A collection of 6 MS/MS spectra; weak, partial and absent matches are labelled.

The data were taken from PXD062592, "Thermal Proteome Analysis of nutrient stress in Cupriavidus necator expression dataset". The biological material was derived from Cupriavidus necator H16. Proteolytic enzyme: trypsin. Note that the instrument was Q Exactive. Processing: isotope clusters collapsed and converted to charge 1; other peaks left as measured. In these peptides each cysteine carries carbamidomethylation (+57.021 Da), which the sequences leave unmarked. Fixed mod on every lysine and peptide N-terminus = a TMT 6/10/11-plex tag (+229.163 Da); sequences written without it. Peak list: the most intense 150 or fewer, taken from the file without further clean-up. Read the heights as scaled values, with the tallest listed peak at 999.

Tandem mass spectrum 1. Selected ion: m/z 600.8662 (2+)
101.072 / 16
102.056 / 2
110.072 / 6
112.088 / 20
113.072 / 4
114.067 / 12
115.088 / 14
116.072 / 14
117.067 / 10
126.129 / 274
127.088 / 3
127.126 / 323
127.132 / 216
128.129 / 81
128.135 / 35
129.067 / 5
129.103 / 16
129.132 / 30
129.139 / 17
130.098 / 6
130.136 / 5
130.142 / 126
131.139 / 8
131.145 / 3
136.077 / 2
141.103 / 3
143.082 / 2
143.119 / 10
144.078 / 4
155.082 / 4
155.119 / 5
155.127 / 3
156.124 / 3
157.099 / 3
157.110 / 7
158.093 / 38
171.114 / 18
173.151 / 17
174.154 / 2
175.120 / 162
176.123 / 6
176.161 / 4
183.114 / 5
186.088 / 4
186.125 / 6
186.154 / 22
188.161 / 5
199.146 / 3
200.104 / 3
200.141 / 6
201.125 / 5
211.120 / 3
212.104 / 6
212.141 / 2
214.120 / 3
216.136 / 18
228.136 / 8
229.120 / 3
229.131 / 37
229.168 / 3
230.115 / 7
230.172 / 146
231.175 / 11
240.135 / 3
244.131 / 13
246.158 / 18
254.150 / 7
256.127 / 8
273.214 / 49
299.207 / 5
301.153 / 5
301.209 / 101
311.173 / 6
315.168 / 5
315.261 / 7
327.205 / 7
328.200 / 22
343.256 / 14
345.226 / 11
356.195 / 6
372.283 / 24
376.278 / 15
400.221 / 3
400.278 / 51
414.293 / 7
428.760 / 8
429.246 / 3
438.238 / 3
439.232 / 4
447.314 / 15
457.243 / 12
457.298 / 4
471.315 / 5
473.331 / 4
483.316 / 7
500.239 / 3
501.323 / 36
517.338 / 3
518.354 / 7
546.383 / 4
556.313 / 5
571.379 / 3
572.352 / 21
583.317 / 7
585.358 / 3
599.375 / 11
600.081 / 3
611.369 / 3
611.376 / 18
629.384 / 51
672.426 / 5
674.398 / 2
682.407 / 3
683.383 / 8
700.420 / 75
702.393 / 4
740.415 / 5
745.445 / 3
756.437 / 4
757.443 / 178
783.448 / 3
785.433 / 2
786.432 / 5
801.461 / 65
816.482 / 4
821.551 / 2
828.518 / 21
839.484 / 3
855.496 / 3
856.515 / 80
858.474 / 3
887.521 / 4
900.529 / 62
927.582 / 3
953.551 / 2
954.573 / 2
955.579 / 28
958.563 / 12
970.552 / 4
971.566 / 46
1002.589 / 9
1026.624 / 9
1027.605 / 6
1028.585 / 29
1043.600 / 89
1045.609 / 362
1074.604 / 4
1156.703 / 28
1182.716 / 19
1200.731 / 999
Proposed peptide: AVTQAGVVAR
How sure: 99%
Next best: none found
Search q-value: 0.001
Residues the ladder does not order: none
Peak identities:
101.072,imm(Q)
112.088,imm(R-NH3)
126.129,reporter
127.126,reporter
127.132,reporter
128.129,reporter
128.135,reporter
129.132,reporter
129.139,reporter
130.136,reporter
130.142,reporter
131.139,reporter
131.145,reporter
157.110,y1-H2O
158.093,y1-NH3
175.120,y1
176.123,y1 iso1
228.136,internal AGV
229.131,y2-NH3
230.172,cleaved tag
231.175,cleaved tag iso1
246.158,y2
273.214,a1
301.153,internal TQA
301.209,b1
327.205,internal AGVV
328.200,y3-NH3
345.226,y3
356.195,internal QAGV
372.283,a2
400.221,internal VTQA
400.278,b2
473.331,a3
483.316,b3-H2O
501.323,b3
572.352,y6
611.376,b4-H2O
629.384,b4
672.426,a5
682.407,b5-H2O
700.420,b5
740.415,b6-NH3
757.443,b6
783.448,y8-H2O
801.461,y8
828.518,a7
839.484,b7-NH3
856.515,b7
900.529,y9
927.582,a8
955.579,b8
1026.624,b9
1200.731,p

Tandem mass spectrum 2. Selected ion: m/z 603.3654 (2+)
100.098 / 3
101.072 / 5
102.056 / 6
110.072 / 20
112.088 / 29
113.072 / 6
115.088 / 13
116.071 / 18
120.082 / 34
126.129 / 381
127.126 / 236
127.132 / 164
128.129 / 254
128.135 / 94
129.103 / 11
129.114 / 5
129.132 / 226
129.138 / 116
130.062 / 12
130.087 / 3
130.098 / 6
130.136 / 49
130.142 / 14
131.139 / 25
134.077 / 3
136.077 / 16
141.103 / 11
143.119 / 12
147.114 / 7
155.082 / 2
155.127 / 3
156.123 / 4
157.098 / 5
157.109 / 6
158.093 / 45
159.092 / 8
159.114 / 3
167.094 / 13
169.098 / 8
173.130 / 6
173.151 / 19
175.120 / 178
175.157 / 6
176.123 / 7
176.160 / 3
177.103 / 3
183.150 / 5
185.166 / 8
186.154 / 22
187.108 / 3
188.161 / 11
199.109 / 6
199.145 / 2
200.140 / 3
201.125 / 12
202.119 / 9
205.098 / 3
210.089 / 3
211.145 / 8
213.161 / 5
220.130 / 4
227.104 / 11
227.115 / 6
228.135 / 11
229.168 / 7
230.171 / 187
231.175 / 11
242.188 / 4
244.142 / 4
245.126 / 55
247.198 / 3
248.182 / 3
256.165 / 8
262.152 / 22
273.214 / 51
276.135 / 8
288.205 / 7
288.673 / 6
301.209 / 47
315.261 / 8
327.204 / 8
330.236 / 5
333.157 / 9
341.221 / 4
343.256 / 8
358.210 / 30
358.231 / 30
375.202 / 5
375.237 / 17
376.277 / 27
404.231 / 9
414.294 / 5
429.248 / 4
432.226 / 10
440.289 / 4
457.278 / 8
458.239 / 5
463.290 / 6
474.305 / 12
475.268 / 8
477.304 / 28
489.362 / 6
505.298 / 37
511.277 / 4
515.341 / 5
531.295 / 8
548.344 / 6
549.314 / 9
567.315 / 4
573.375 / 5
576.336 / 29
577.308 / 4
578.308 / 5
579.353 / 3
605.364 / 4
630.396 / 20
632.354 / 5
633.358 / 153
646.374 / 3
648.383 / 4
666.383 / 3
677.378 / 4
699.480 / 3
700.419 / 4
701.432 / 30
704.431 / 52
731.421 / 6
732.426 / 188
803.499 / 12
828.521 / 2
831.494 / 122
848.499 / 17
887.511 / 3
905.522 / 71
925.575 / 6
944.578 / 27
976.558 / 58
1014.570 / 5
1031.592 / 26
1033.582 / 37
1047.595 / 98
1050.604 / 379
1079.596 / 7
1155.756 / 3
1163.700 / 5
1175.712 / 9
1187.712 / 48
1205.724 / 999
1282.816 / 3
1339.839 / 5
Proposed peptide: AGFATLLQR
How sure: 75%
Next best: none found
Peak identities:
101.072,imm(Q)
112.088,imm(R-NH3)
120.082,imm(F)
126.129,reporter
127.126,reporter
127.132,reporter
128.129,reporter
128.135,reporter
129.114,imm(R)
129.132,reporter
129.138,reporter
130.136,reporter
130.142,reporter
131.139,reporter
157.109,y1-H2O
158.093,y1-NH3
175.120,y1
176.123,y1 iso1
230.171,cleaved tag
231.175,cleaved tag iso1
273.214,a1
301.209,b1
330.236,a2
358.231,b2
477.304,a3
505.298,b3
548.344,a4
576.336,b4
630.396,y5
677.378,b5
701.432,y6
848.499,y7
887.511,y8-H2O
905.522,y8
1205.724,p

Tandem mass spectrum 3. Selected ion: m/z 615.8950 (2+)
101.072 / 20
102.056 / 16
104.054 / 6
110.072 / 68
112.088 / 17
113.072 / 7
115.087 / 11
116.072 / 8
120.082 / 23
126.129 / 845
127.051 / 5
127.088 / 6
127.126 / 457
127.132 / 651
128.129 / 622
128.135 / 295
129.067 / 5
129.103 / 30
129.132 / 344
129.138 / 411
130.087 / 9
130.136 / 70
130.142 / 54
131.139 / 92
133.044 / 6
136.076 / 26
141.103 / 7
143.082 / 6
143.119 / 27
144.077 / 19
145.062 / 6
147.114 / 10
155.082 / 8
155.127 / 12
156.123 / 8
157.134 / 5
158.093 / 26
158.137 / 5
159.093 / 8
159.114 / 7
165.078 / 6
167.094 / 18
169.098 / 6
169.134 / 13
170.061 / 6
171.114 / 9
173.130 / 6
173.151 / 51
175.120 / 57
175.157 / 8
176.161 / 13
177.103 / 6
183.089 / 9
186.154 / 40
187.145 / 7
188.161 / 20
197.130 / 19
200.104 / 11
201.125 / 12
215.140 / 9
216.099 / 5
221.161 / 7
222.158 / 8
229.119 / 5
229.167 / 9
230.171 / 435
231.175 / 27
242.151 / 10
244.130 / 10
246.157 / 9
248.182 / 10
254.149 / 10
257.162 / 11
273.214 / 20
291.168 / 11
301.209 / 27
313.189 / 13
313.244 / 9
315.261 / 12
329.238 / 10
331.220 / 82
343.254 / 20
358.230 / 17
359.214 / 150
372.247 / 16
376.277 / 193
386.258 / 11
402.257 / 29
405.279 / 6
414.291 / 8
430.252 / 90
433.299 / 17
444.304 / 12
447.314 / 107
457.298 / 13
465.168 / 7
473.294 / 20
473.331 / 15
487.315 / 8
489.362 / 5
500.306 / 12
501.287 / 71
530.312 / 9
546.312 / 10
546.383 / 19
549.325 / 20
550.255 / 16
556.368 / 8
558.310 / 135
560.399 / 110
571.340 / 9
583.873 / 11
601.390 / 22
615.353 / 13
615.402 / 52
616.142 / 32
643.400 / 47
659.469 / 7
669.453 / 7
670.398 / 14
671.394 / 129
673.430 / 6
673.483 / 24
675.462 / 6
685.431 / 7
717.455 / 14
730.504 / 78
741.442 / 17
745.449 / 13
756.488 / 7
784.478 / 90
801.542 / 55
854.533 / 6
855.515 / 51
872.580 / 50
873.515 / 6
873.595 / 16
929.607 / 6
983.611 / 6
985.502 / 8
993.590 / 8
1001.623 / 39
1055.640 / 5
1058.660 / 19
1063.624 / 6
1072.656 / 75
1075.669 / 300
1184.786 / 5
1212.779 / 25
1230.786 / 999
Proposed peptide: EAAGILAK
How sure: 98%
Next best: none found
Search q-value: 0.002
Residues the ladder does not order: none
Peak identities:
102.056,imm(E)
126.129,reporter
127.126,reporter
127.132,reporter
128.129,reporter
128.135,reporter
129.132,reporter
129.138,reporter
130.136,reporter
130.142,reporter
131.139,reporter
200.104,internal AAG
230.171,cleaved tag
231.175,cleaved tag iso1
242.151,internal AGI
313.189,internal AAGI
331.220,a1
359.214,b1
376.277,y1
402.257,a2
430.252,b2
447.314,y2
473.294,a3
501.287,b3
530.312,a4
558.310,b4
560.399,y3
643.400,a5
671.394,b5
673.483,y4
730.504,y5
756.488,a6
784.478,b6
801.542,y6
855.515,b7
872.580,y7
1230.786,p

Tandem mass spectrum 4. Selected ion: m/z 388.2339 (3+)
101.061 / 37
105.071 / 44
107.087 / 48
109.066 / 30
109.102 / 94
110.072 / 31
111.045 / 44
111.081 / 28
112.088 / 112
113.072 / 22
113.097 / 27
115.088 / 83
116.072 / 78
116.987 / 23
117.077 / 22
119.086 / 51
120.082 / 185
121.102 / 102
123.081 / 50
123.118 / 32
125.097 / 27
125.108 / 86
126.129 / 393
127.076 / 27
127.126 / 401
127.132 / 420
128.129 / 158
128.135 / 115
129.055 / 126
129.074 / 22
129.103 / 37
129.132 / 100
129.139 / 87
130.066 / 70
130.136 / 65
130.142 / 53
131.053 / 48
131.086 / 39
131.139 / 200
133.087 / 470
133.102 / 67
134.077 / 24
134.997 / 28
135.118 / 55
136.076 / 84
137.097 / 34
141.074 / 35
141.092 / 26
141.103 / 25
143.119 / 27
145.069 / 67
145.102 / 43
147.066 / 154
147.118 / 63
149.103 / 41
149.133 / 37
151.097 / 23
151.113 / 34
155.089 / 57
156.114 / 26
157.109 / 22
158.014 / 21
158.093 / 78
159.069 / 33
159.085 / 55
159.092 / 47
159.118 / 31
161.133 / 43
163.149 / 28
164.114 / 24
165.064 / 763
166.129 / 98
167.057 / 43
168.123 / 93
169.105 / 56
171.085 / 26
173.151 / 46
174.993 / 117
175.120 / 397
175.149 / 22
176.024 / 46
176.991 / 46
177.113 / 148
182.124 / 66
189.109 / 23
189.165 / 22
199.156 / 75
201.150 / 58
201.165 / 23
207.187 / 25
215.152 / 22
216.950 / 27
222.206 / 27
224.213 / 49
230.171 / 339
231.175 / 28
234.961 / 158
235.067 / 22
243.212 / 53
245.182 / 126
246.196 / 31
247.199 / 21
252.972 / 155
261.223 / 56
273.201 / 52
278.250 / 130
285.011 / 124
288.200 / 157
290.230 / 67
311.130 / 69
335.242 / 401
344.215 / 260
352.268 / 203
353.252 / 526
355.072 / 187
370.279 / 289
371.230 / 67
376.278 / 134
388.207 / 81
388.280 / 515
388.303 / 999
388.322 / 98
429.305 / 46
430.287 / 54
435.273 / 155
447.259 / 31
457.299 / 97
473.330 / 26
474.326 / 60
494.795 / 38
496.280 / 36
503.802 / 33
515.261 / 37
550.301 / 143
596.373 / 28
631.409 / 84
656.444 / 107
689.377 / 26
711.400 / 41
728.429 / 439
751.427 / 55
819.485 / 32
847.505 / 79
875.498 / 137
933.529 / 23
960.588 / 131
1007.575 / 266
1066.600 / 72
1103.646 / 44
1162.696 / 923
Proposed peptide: NLRDFLR
How sure: 90%
Next best: none found
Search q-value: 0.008
Residues the ladder does not order: none
Peak identities:
112.088,imm(R-NH3)
120.082,imm(F)
126.129,reporter
127.126,reporter
127.132,reporter
128.129,reporter
128.135,reporter
129.132,reporter
129.139,reporter
130.136,reporter
130.142,reporter
131.139,reporter
157.109,y1-H2O
158.093,y1-NH3
175.120,y1
230.171,cleaved tag
231.175,cleaved tag iso1
344.215,b1
429.305,a2
435.273,y3
457.299,b2
494.795,b6++
550.301,y4
596.373,b3-NH3
689.377,y5-NH3
711.400,b4-NH3
728.429,b4
819.485,y6
847.505,a5
875.498,b5
1162.696,p

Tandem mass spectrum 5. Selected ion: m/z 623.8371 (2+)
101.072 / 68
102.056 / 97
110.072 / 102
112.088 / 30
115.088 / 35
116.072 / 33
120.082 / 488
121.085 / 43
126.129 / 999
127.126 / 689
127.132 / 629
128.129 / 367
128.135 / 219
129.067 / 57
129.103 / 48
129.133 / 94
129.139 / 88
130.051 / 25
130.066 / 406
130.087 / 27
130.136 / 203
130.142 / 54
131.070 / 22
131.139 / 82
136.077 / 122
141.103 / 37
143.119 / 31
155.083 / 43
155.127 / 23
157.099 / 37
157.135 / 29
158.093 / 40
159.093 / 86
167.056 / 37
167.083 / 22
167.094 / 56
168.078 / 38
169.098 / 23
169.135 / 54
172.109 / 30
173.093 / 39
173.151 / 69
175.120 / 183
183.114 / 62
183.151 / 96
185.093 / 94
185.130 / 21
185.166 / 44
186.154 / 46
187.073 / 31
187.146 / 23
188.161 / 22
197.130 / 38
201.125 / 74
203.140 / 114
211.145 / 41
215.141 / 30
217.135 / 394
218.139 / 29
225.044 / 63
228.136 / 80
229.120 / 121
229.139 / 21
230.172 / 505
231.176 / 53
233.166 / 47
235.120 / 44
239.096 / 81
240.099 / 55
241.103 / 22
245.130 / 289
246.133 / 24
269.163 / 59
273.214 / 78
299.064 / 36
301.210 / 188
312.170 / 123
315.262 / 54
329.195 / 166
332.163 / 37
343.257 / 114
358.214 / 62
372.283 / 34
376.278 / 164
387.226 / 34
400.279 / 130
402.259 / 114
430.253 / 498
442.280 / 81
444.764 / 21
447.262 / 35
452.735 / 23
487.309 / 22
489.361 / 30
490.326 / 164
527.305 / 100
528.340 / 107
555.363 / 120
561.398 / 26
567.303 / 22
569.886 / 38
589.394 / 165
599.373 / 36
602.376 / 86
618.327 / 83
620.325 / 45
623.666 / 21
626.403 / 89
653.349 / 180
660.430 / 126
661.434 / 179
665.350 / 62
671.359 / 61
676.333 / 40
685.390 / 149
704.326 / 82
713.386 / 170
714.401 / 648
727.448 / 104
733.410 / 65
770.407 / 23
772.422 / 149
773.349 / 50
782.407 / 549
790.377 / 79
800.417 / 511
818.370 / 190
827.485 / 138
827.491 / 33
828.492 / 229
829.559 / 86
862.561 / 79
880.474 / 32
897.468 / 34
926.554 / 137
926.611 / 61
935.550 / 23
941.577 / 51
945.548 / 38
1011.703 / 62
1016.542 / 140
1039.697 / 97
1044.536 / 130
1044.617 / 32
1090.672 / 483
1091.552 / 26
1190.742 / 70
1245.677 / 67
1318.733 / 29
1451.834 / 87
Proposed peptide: not identified

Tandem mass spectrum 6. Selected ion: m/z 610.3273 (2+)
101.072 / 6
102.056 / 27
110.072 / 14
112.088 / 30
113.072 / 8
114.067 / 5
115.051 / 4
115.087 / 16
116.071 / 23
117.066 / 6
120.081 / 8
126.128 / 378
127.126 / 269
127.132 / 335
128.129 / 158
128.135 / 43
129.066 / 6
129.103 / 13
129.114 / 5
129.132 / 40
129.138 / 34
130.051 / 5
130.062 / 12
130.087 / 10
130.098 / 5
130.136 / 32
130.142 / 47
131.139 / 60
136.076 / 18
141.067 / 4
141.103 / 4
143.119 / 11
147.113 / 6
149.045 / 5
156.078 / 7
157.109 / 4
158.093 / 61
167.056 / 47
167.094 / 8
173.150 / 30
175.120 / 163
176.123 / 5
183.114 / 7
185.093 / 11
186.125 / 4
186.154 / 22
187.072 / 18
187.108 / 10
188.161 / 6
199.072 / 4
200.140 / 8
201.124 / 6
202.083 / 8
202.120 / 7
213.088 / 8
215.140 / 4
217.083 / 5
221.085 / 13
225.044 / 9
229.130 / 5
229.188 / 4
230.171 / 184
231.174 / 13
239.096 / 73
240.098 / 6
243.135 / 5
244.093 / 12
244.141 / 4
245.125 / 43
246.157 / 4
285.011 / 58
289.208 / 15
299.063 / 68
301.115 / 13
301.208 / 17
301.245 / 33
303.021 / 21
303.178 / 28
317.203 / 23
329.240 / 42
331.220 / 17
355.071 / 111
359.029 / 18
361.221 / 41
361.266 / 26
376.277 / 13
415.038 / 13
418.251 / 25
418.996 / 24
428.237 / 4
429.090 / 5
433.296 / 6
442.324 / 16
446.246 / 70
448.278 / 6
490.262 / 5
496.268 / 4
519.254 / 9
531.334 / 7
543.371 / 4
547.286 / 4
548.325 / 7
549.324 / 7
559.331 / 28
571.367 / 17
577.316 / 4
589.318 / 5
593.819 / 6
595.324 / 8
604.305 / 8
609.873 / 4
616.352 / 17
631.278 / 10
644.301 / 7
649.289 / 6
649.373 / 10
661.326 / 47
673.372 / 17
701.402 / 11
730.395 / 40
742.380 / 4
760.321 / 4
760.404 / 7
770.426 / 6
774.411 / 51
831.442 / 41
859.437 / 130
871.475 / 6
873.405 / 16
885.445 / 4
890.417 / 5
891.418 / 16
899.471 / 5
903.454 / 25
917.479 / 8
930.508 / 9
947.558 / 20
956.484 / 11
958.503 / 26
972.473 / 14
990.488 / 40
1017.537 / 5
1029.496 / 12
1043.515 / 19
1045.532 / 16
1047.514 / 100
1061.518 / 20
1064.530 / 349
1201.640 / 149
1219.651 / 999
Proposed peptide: SEIGGGEVSR
How sure: 99%
Next best: none found
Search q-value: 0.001
Residues the ladder does not order: none
Peak identities:
102.056,imm(E)
112.088,imm(R-NH3)
126.128,reporter
127.126,reporter
127.132,reporter
128.129,reporter
128.135,reporter
129.114,imm(R)
129.132,reporter
129.138,reporter
130.136,reporter
130.142,reporter
131.139,reporter
157.109,y1-H2O
158.093,y1-NH3
175.120,y1
176.123,y1 iso1
230.171,cleaved tag
231.174,cleaved tag iso1
244.093,internal GGE
244.141,y2-H2O
245.125,y2-NH3
289.208,a1
301.115,internal GGGE
317.203,b1
361.221,y3
418.251,a2
428.237,b2-H2O
446.246,b2
490.262,y4
531.334,a3
547.286,y5
559.331,b3
604.305,y6
616.352,b4
644.301,y7-NH3
661.326,y7
673.372,b5
730.395,b6
774.411,y8
831.442,a7
859.437,b7
885.445,y9-H2O
903.454,y9
930.508,a8
958.503,b8
1017.537,a9
1045.532,b9
1219.651,p